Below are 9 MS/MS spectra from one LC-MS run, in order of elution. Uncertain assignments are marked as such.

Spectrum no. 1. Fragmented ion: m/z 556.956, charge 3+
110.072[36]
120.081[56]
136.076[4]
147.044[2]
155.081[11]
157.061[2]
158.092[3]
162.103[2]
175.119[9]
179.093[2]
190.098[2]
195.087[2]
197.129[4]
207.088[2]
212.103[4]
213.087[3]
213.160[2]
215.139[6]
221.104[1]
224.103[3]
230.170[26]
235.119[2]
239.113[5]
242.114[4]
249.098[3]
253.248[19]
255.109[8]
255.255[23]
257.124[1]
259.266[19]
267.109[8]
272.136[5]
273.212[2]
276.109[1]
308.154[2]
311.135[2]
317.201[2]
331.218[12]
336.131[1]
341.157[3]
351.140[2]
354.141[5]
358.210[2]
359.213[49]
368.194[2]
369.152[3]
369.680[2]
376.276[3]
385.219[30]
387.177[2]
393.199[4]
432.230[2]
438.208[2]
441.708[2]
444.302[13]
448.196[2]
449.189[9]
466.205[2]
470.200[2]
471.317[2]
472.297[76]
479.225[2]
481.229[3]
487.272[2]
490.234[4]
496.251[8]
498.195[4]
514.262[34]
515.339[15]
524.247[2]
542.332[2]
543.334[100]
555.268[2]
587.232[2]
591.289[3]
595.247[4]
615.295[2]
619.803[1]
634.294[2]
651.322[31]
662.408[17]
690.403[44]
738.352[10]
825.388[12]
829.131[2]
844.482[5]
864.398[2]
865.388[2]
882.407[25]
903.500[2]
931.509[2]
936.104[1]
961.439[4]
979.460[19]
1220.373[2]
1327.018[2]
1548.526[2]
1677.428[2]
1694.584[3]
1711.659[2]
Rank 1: (tmt)-ELAFPGSSHEID(-h2o)R
ID confidence: 90%
Mods: a TMT 6/10/11-plex tag on the N-terminus and dehydration on D12; Monoisotopic mass: 1667.8470 Da; From protein: Vicilin 47k (vc-2, D3VNE2); Location: 407-419; Residues whose order the peaks leave open: none
Assigned peaks:
y1 175.12
y2 272.14
y3 385.22
y4 514.26
y5 651.32
y6 738.35
y6 2+ 369.68
y7 825.39
y8 882.41
y8 2+ 441.71
y9 979.46
y9 2+ 490.23
b1 359.21
b2 472.30
b3 543.33
b4 690.40
b6 844.48
b7 931.51
y1-NH3 158.09
y2-NH3 255.11
y3-NH3 368.19
y4-H2O 496.25
y5-NH3 634.29
y8-H2O 864.40
y8-NH3 865.39
y9-H2O 2+ 481.23
a1 331.22
a2 444.30
a3 515.34
a4 662.41
internal-PG 155.08
internal-PGS-H2O 224.10
internal-HE-CO 239.11
internal-PGS 242.11
internal-HE-H2O 249.10
internal-HE 267.11
internal-SHE-H2O 336.13
internal-SHE 354.14
internal-GSSH 369.15
internal-PGSSH 466.21
internal-PGSSHE 595.25
imm H 110.07
imm F 120.08
whole tag 230.17

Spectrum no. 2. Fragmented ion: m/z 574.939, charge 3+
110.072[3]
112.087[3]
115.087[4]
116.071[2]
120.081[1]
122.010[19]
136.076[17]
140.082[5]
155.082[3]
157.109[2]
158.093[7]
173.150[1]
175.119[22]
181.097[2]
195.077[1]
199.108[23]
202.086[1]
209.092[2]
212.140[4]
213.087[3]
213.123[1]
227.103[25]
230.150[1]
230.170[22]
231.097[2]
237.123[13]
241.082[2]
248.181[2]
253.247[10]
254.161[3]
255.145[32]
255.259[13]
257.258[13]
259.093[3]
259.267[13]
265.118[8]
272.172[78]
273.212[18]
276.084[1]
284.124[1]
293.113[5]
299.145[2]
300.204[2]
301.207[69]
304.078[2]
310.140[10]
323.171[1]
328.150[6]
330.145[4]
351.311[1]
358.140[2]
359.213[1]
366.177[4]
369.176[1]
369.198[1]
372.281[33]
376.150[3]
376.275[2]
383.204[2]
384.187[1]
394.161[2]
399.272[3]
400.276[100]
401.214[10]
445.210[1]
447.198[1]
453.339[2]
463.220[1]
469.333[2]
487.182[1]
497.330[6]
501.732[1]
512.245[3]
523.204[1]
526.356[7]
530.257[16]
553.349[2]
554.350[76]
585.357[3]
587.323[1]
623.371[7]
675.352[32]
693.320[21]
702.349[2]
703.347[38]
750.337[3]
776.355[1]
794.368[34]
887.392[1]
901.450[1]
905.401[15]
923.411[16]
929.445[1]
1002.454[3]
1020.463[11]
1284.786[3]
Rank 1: [+229.1629]-AVPGC[+45.9877]PETYEEPR
ID confidence: 90%
Assigned peaks:
y1 175.12
y2 272.17
y3 401.21
y4 530.26
y5 693.32
y6 794.37
y7 923.41
y8 1020.46
b1 301.21
b2 400.28
b3 497.33
b4 554.35
b5 703.35
b7 929.45
y1-H2O 157.11
y1-NH3 158.09
y2-H2O 254.16
y2-NH3 255.15
y3-H2O 383.20
y3-NH3 384.19
y4-H2O 512.25
y6-H2O 776.36
y7-H2O 905.40
y8-H2O 1002.45
y8-H2O 2+ 501.73
a1 273.21
a2 372.28
a3 469.33
a4 526.36
a5 675.35
a7 901.45
internal-PG 155.08
internal-PE-CO 199.11
internal-PE-H2O 209.09
internal-ET-H2O 213.09
internal-PE 227.10
internal-ET 231.10
internal-TY-CO 237.12
internal-EE-H2O 241.08
internal-EE 259.09
internal-TY 265.12
internal-YE 293.11
internal-PGC[+45.9877] 304.08
internal-PET-H2O 310.14
internal-PET 328.15
internal-ETY-H2O 376.15
internal-ETY 394.16
internal-ETYE 523.20
imm R-NH3 112.09
imm Y 136.08
whole tag 230.17

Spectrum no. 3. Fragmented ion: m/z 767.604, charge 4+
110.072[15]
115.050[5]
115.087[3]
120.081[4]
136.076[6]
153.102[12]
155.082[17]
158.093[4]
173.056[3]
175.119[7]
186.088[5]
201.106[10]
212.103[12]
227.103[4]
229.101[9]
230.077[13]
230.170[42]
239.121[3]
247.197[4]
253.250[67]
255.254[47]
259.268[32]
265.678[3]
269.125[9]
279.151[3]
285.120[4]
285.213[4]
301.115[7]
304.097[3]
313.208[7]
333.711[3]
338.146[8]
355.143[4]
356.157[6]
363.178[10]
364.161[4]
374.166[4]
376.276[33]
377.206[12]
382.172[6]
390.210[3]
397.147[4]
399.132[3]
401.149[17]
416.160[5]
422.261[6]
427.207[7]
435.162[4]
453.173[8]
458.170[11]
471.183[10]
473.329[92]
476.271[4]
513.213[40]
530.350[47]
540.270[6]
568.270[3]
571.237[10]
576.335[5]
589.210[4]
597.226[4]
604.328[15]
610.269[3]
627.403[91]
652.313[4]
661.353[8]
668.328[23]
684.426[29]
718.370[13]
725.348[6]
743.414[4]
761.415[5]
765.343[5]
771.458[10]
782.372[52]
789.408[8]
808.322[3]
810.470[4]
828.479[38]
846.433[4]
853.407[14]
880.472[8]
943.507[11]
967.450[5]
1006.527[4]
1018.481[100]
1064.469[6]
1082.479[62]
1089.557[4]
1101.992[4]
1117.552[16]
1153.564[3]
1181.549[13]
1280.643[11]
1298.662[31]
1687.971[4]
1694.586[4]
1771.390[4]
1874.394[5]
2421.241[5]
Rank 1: (tmt)-M(ox)YQGGAGGDVPMGDGMPGGGSN(deam)GSGPGPK(tmt)
ID confidence: 90%
Mods: a TMT 6/10/11-plex tag on the N-terminus, oxidation on M1, deamidation on N22 and a TMT 6/10/11-plex tag on K29; Monoisotopic mass: 3066.3887 Da; Residues whose order the peaks leave open: P11-M16, P17-S21
Assigned peaks:
y1 376.28
y2 473.33
y3 530.35
y3 2+ 265.68
y4 627.40
y5 684.43
y6 771.46
y7 828.48
y8 943.51
y13 1298.66
b1 377.21
b2 540.27
b3 668.33
b4 725.35
b5 782.37
b6 853.41
b8 967.45
b9 1082.48
b10 1181.55
y7-H2O 810.47
y13-H2O 1280.64
b2-CH4SO 476.27
b3-CH4SO 604.33
b4-CH4SO 661.35
b5-CH4SO 718.37
b5-NH3 765.34
b6-CH4SO 789.41
b7-CH4SO 846.43
b9-CH4SO 1018.48
b9-H2O 1064.47
b10-CH4SO 1117.55
internal-GG 115.05
internal-PG 155.08
internal-QG-CO 158.09
internal-GD 173.06
internal-QG 186.09
internal-PM-CO 201.11
internal-PGG 212.10
internal-PM 229.10
internal-GGD 230.08
internal-PGGG 269.13
internal-AGGD 301.12
internal-MGD 304.10
internal-PGGGS 356.16
internal-PMGD 401.15
internal-PMGDG 458.17
internal-PGGGSN(deam) 471.18
internal-PMGDGM 589.21
imm Y 136.08
whole tag 230.17

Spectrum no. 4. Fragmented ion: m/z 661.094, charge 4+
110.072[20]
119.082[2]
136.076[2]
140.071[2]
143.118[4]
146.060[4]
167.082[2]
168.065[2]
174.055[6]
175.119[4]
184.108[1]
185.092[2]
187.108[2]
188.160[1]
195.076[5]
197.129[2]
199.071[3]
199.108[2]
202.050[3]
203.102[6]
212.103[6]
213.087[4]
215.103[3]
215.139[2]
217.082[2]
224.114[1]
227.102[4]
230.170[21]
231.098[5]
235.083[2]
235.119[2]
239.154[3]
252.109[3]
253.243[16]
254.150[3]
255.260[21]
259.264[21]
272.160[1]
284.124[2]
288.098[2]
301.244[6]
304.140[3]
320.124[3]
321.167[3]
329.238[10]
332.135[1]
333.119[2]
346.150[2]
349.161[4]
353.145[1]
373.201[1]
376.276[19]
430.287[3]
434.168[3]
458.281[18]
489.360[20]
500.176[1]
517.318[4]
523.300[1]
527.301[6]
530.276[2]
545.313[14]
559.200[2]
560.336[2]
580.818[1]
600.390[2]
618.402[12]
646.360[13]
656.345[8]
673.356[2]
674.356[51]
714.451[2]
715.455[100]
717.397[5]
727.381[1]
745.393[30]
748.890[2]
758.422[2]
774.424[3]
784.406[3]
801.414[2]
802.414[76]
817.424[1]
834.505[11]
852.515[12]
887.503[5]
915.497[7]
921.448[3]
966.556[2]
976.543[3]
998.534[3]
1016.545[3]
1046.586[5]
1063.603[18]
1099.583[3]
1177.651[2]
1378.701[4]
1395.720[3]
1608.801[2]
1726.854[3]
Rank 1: (tmt)-VESEAGLTETW(diox)NPNHPELK(tmt)
ID confidence: 90%
Mods: a TMT 6/10/11-plex tag on the N-terminus, dioxidation on W11 and a TMT 6/10/11-plex tag on K19; Monoisotopic mass: 2640.3437 Da; Residues whose order the peaks leave open: none
Assigned peaks:
y1 376.28
y2 489.36
y3 618.40
y4 715.46
y5 852.52
y6 966.56
y7 1063.60
y8 1177.65
y9 1395.72
y10 2+ 748.89
y12 1726.85
b1 329.24
b2 458.28
b3 545.31
b4 674.36
b5 745.39
b6 802.41
b7 915.50
b8 1016.55
y3-H2O 600.39
y5-H2O 834.51
y7-NH3 1046.59
y7-H2O 2+ 523.30
y8-NH3 2+ 580.82
y9-NH3 1378.70
b3-H2O 527.30
b4-H2O 656.35
b5-H2O 727.38
b6-H2O 784.41
b8-H2O 998.53
a1 301.24
a2 430.29
a3 517.32
a4 646.36
a5 717.40
a6 774.42
a7 887.50
internal-NP-CO 184.11
internal-LT-H2O 197.13
internal-ES-H2O 199.07
internal-PE-CO 199.11
internal-TE-CO 203.10
internal-NP 212.10
internal-TE-H2O 213.09
internal-LT 215.14
internal-ES 217.08
internal-NH-CO 224.11
internal-PE 227.10
internal-TE 231.10
internal-HP 235.12
internal-NH 252.11
internal-GLT-H2O 254.15
internal-GLT 272.16
internal-TW(diox) 320.12
internal-W(diox)N 333.12
internal-PNH 349.16
internal-TW(diox)N 434.17
imm H 110.07
whole tag 230.17

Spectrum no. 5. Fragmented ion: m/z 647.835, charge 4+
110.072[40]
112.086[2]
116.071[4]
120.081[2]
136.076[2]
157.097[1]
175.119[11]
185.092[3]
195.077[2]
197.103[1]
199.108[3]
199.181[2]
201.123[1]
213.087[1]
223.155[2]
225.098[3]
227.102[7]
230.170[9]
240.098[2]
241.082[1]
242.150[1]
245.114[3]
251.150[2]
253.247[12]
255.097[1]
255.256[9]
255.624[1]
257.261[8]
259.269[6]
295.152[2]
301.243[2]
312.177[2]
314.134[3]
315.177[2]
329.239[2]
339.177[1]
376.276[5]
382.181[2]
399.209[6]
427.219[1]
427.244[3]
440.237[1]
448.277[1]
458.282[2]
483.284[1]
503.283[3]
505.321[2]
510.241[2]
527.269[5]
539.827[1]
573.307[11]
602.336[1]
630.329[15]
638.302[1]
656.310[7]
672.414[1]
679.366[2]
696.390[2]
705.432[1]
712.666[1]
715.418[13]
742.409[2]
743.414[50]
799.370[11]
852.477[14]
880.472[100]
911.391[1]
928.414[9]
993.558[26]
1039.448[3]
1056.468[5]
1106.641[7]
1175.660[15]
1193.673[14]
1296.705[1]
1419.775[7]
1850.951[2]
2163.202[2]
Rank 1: (tmt)-VEDGLHIISPELQEE(me)EQSHR
ID confidence: 85%
Mods: a TMT 6/10/11-plex tag on the N-terminus and methylation on E15; Monoisotopic mass: 2587.3081 Da; From protein: Cupin type-1 domain-containing protein (KIW84_061704, A0A9D4W4Y0); Location: 272-291; Residues whose order the peaks leave open: P10-E11
Assigned peaks:
y1 175.12
y2 312.18
y3 399.21
y4 527.27
y5 656.31
y6 799.37
y7 928.41
y8 1056.47
b1 329.24
b2 458.28
b3 573.31
b4 630.33
b5 743.41
b6 880.47
b7 993.56
b8 1106.64
b9 1193.67
b11 1419.78
y2-NH3 295.15
y3-NH3 382.18
y4-NH3 510.24
y4-NH3 2+ 255.62
y5-H2O 638.30
y7-NH3 911.39
y8-NH3 1039.45
b9-H2O 1175.66
a1 301.24
a4 602.34
a5 715.42
a6 852.48
internal-SP-CO 157.10
internal-SP 185.09
internal-SH-CO 197.10
internal-PE-CO 199.11
internal-IS 201.12
internal-LH-CO 223.16
internal-SH 225.10
internal-PE 227.10
internal-LQ 242.15
internal-LH 251.15
internal-SPE 314.13
internal-ISPE 427.22
imm H 110.07
imm R-NH3 112.09
whole tag 230.17

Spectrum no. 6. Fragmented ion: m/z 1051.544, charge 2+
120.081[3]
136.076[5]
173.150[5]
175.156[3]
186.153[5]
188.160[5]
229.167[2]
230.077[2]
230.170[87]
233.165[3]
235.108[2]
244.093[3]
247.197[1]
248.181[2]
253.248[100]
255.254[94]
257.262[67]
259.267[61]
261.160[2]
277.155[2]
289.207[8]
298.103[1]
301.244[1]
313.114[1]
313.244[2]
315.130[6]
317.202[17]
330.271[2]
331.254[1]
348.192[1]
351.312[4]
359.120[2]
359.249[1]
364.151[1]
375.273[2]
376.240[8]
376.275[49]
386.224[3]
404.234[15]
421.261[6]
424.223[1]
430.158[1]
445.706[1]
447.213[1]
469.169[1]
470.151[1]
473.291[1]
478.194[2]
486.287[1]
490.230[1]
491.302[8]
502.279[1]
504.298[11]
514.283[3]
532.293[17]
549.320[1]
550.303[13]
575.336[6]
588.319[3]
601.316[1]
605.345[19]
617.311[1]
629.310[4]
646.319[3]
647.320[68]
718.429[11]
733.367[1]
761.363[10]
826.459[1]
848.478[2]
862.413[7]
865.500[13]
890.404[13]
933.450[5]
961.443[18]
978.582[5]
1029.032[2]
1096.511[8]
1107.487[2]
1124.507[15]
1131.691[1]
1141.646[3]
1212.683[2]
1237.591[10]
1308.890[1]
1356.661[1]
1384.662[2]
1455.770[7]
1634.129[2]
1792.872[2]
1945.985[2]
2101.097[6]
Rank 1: (tmt)-SSQN(deam)NEAYLFINDK(tmt)
ID confidence: 99%
Mods: a TMT 6/10/11-plex tag on the N-terminus, deamidation on N4 and a TMT 6/10/11-plex tag on K14; Monoisotopic mass: 2101.0733 Da; From protein: Albumin-2 (P08688); Location: 13-26; Residues whose order the peaks leave open: none
Assigned peaks:
y1 376.28
y2 491.30
y3 605.35
y4 718.43
y5 865.50
y6 978.58
y7 1141.65
y8 1212.68
y10 1455.77
b1 317.20
b2 404.23
b3 532.29
b4 647.32
b5 761.36
b6 890.40
b7 961.44
b8 1124.51
b9 1237.59
b10 1384.66
y1-NH3 359.25
y2-H2O 473.29
y3-NH3 588.32
y5-NH3 848.48
b2-H2O 386.22
b3-H2O 514.28
b4-H2O 629.31
b8-NH3 1107.49
a1 289.21
a2 376.24
a3 504.30
a5 733.37
a6 862.41
a7 933.45
a8 1096.51
a10 1356.66
internal-NEA 315.13
internal-AYL 348.19
internal-N(deam)NE 359.12
internal-EAY 364.15
internal-YLF 424.22
internal-N(deam)NEA 430.16
internal-NEAY 478.19
internal-FIND 490.23
imm F 120.08
imm Y 136.08
whole tag 230.17

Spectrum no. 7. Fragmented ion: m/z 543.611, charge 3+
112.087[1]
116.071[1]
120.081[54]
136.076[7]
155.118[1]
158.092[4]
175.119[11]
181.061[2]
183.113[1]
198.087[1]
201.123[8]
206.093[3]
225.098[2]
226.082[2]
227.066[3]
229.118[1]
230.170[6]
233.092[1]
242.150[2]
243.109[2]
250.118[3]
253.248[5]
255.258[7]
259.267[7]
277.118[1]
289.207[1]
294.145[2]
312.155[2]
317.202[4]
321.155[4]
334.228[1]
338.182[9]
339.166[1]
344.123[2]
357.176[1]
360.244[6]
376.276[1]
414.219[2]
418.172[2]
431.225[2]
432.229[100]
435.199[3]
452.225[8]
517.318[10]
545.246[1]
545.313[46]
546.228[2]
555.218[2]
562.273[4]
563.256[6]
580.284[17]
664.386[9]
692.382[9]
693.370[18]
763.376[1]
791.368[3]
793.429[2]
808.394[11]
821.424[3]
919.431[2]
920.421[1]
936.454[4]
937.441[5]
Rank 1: (tmt)-SDLFEN(deam)LQNYR
ID confidence: 99%
Mods: a TMT 6/10/11-plex tag on the N-terminus and deamidation on N6; Monoisotopic mass: 1627.8045 Da; Residues whose order the peaks leave open: none
Assigned peaks:
y1 175.12
y2 338.18
y3 452.23
y4 580.28
y5 693.37
y6 808.39
y7 937.44
b1 317.20
b2 432.23
b3 545.31
b4 692.38
b5 821.42
b6 936.45
y1-NH3 158.09
y2-NH3 321.16
y3-NH3 435.20
y4-H2O 562.27
y4-NH3 563.26
y6-NH3 791.37
b2-H2O 414.22
b6-NH3 919.43
a1 289.21
a3 517.32
a4 664.39
a5 793.43
internal-DL-CO 201.12
internal-DL 229.12
internal-LQ 242.15
internal-QN 243.11
internal-FE 277.12
internal-N(deam)LQ 357.18
imm R-NH3 112.09
imm F 120.08
imm Y 136.08
whole tag 230.17

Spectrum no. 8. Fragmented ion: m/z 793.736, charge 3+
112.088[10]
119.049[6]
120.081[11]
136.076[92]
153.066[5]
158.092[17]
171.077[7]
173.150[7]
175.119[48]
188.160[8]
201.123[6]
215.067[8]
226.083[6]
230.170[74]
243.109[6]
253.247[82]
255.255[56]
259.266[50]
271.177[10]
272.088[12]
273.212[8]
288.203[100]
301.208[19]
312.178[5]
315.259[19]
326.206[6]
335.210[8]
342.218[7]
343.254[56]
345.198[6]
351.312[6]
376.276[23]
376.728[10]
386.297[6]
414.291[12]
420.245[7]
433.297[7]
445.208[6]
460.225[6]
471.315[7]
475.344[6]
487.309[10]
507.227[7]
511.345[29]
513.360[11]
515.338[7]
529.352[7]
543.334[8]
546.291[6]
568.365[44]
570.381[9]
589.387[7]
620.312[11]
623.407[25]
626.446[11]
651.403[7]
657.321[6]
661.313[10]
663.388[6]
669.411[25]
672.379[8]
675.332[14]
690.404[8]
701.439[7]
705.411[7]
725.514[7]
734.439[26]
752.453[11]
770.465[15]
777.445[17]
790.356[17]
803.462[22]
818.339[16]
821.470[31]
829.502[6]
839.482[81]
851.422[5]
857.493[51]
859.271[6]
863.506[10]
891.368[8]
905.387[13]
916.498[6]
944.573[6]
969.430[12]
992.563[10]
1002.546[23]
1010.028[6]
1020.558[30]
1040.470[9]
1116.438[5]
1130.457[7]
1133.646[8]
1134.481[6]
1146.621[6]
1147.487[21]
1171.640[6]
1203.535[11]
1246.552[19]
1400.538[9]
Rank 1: (tmt)-IPAGTTSYLVNQDDEED(me)LR
ID confidence: 35%
Could also be: (tmt)-IPAGTTSYLVNQDDEE(me)DLR, 25%; (tmt)-LPAGTTSYLVNQDDEE(me)DLR, 25%
Assigned peaks (best match):
y1 175.12
y2 288.20
y4 546.29
y5 675.33
y6 790.36
y7 905.39
y9 1147.49
y10 1246.55
b1 343.25
b3 511.35
b4 568.37
b5 669.41
b6 770.47
b7 857.49
b8 1020.56
b9 1133.65
y1-NH3 158.09
y2-NH3 271.18
y5-H2O 657.32
y9-NH3 1130.46
b5-H2O 651.40
b6-H2O 752.45
b7-H2O 839.48
b8-H2O 1002.55
a1 315.26
a7 829.50
a8 992.56
internal-NQ 243.11
imm R-NH3 112.09
imm Y 136.08
whole tag 230.17

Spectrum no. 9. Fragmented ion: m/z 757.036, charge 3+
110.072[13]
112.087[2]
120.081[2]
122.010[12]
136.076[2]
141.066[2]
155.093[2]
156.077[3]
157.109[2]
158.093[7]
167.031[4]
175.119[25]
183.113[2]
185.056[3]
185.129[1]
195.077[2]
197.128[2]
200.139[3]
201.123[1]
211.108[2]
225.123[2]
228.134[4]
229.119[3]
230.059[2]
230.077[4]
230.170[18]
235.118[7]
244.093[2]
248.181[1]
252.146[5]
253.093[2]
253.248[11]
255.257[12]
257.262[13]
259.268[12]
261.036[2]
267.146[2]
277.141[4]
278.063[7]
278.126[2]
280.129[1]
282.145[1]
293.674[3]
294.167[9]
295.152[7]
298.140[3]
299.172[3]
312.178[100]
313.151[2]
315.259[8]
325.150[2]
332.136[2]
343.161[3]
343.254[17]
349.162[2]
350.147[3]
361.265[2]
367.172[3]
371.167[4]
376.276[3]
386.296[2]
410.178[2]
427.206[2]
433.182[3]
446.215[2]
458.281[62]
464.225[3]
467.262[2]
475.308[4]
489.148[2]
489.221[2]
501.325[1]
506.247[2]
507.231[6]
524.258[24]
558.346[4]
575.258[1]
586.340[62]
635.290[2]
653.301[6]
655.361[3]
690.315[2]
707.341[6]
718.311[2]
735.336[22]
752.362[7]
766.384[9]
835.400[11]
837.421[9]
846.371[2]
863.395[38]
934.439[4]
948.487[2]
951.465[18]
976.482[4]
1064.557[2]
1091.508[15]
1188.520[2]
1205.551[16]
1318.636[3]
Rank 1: [+229.1629]-LN[+0.9840]QC[+45.9877]QLDNINALEPDHR
ID confidence: 90%
Assigned peaks:
y1 175.12
y2 312.18
y3 427.21
y4 524.26
y5 653.30
y6 766.38
y7 837.42
y8 951.47
y9 1064.56
b1 343.25
b2 458.28
b3 586.34
b4 735.34
b5 863.40
b6 976.48
b7 1091.51
b8 1205.55
b9 1318.64
y1-H2O 157.11
y1-NH3 158.09
y2-H2O 294.17
y2-NH3 295.15
y3-NH3 410.18
y4-H2O 506.25
y4-NH3 507.23
y5-H2O 635.29
y8-NH3 934.44
b4-NH3 718.31
b5-NH3 846.37
b8-NH3 1188.52
a1 315.26
a3 558.35
a4 707.34
a5 835.40
a6 948.49
internal-AL 185.13
internal-NI-CO 200.14
internal-LD-CO 201.12
internal-NI 228.13
internal-LD 229.12
internal-DN 230.08
internal-N[+0.9840]Q 244.09
internal-DH 253.09
internal-QC[+45.9877] 278.06
internal-INA 299.17
internal-LDN 343.16
internal-PDH 350.15
imm H 110.07
imm R-NH3 112.09
whole tag 230.17

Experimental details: Taxon: Lathyrus oleraceus subsp. oleraceus. The sample: material: seed protein isolate. The peptides come from proteins digested with trypsin. What were the spectra measured on? Q Exactive.